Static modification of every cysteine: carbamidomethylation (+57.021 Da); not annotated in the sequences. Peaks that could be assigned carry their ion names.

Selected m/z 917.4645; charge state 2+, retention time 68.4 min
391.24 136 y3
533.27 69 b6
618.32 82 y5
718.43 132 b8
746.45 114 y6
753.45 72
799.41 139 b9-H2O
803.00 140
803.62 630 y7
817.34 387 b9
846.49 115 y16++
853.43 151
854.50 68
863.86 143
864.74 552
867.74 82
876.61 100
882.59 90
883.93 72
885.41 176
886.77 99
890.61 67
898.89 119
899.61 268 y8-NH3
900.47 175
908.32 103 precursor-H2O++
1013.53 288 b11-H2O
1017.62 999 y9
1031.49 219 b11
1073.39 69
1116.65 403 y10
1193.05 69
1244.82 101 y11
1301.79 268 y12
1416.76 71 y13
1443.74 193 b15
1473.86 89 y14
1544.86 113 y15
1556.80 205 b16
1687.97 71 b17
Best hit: AAM(ox)AGDGQVTLGQQVIMK, probability 99%
Mods: oxidation on M3 | Elemental formula: C76H132N22O26S2 | Share of listed intensity explained: 70% | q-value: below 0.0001 | Protein: ATP-dependent protease subunit HslV (hslV, A6QGF3) | Location: 20-37 | Species: Staphylococcus aureus | Neutral mass: 1832.914 Da

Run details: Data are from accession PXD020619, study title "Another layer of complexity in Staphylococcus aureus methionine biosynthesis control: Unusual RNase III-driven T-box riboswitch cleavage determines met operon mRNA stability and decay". The sample originates from Staphylococcus aureus subsp. aureus str. Newman. The protease used was trypsin. The fragments were produced by CID. The fragment scans are low resolution (about ±0.5 m/z).